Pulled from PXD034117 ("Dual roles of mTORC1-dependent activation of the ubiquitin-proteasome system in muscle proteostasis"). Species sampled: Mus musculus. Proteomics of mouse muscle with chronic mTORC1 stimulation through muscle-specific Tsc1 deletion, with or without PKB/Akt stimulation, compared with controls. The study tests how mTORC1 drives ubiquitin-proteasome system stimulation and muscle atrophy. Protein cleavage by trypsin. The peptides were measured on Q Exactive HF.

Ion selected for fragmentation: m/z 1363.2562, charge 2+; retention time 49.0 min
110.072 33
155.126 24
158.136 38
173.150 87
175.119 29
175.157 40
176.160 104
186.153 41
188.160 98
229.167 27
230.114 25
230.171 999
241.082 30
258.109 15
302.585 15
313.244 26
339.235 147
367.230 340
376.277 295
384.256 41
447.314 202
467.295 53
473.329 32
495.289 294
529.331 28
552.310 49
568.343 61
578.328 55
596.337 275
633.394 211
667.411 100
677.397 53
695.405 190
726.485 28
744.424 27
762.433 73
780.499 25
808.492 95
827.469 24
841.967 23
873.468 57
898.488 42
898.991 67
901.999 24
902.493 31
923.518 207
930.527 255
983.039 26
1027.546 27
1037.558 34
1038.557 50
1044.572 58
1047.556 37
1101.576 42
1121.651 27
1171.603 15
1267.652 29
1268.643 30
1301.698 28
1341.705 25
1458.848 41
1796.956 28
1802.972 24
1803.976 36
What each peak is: {"376.277": "y1", "447.314": "y2", "633.394": "y3", "762.433": "y4", "930.527": "y6", "1044.572": "y7", "1458.848": "y9", "1802.972": "y12", "901.999": "y12^2", "367.230": "b1", "495.289": "b2", "596.337": "b3", "695.405": "b4", "808.492": "b5", "923.518": "b6", "1037.558": "b7", "1267.652": "b9", "898.488": "b12^2", "744.424": "y4-H2O", "1027.546": "y7-NH3", "578.328": "b3-H2O", "677.397": "b4-H2O", "339.235": "a1", "467.295": "a2", "568.343": "a3", "667.411": "a4", "780.499": "a5", "230.114": "internal QT", "529.331": "internal GK[TMT6plex]N", "110.072": "immonium H", "230.171": "cleaved tag", "898.991": "b12^2 M+1", "902.493": "y12^2 M+1", "1803.976": "y12 M+1"}
ID: [TMT6plex]-HQTVLDNTEGK[TMT6plex]NPAEWAK[TMT6plex] 0.99
Formula: C112[13C]12H196N29[15N]3O36 | Calculated monoisotopic mass: 2724.4804 Da | Matched intensity: 80% | Bond coverage: 14 of 17 | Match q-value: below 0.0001 | Order not fixed by the main ion series: T8-E9, G10-K11, P13-A14